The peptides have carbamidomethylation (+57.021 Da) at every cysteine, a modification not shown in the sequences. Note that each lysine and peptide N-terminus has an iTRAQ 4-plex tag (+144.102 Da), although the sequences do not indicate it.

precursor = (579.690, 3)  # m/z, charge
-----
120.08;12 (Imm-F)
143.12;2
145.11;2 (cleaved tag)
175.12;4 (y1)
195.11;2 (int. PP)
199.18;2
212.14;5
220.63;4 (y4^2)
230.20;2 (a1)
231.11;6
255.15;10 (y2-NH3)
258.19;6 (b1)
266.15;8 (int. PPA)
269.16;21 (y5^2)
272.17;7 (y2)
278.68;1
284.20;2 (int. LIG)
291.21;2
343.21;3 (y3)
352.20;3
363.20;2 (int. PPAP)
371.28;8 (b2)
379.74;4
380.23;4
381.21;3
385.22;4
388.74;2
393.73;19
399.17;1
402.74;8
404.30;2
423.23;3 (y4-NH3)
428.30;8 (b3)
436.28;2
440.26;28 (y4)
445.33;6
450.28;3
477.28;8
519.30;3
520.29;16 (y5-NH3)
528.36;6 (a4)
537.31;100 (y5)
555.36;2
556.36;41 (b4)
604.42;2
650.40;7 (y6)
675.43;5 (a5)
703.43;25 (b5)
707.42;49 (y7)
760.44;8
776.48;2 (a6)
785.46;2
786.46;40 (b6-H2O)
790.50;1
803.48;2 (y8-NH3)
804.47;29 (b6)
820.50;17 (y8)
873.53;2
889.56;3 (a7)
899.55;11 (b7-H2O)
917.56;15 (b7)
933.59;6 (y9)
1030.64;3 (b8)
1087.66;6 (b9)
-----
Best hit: LLGQFTLIGIPPAPR (very strong)
Modified residues: only the fixed ones
Calculated mass: 1736.0471 Da
Explained intensity: 83%
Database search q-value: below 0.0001
Source protein: Stress-70 protein, mitochondrial (Hspa9, P38647)
Protein positions: 499-513
Measured neutral mass: 1736.048 Da
Stretches of unproven order: none

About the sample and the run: Origin (species): Mus musculus. Sample conditions: material: sperm; itraq mix: Cmtm4 knockout and wild type. Digested with trypsin. What were the spectra measured on? Q Exactive.